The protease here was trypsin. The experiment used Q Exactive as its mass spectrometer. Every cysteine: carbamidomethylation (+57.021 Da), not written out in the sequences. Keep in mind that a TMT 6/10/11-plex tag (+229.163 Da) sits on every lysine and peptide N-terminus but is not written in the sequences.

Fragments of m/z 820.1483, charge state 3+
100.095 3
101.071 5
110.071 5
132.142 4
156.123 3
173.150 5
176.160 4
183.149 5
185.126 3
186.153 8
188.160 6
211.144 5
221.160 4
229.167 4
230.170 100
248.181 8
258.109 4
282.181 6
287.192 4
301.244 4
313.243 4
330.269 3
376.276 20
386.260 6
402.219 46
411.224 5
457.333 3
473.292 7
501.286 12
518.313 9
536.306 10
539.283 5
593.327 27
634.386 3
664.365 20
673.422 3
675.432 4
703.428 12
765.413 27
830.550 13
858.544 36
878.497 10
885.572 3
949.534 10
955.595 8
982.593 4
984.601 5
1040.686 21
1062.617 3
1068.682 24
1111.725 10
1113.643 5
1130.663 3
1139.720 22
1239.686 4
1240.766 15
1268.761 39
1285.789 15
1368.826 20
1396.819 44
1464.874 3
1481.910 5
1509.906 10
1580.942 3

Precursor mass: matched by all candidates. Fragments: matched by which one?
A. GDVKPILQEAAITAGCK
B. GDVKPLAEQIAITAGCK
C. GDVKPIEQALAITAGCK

Choose B, GDVKPLAEQIAITAGCK. How many b and y ions does each candidate match? 15 for A, 19 for B and 17 for C.

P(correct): 0.99
Peak annotations:
376.28: y1
536.31: y2
593.33: y3
664.37: y4
765.41: y5
878.50: y6
949.53: y7
1062.62: y8
287.19: b1
402.22: b2
501.29: b3
858.54: b4
955.60: b5
1068.68: b6
1139.72: b7
1268.76: b8
1396.82: b9
1509.91: b10
1580.94: b11
473.29: a3
830.55: a4
1040.69: a6
1111.73: a7
1240.77: a8
1368.83: a9
1481.91: a10
183.15: internal-PL-28
211.14: internal-PL
258.11: internal-EQ
282.18: internal-PLA
411.22: internal-PLAE
457.33: internal-VK
539.28: internal-PLAEQ
101.07: imm(Q)
230.17: whole tag